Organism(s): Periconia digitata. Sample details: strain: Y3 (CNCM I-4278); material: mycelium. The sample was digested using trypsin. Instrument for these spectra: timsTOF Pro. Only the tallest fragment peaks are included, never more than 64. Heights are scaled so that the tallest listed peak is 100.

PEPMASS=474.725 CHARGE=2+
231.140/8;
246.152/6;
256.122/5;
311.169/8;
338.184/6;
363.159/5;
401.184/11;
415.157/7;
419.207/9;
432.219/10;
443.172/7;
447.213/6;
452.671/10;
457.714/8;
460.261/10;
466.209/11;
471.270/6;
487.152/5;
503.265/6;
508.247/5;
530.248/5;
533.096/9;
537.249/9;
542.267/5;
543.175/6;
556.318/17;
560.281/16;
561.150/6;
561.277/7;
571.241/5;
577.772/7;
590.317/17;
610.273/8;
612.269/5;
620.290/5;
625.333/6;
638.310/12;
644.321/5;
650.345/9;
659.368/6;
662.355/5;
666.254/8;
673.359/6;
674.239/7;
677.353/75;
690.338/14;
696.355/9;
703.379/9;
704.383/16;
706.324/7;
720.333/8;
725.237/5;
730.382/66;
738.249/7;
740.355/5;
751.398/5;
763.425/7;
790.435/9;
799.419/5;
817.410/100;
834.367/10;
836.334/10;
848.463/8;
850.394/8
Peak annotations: 246.152 -> y2, 432.219 -> y4, 560.281 -> y5, 673.359 -> y6, 730.382 -> y7, 817.410 -> y8, 542.267 -> y5-H2O
Sequences that fit: {"MSGLQADAR": "99%"}
Chemical formula: C37H65N13O14S; Monoisotopic mass: 947.4495 Da; Intensity explained: 29%; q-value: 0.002; Source protein: Proteasome subunit alpha type (PDIGIT_LOCUS4193, A0A9W4U7Z7); Residues: 78-86; Specificity: one end was not made by the enzyme; Order not fixed by the main ion series: A6-D7, A8-R9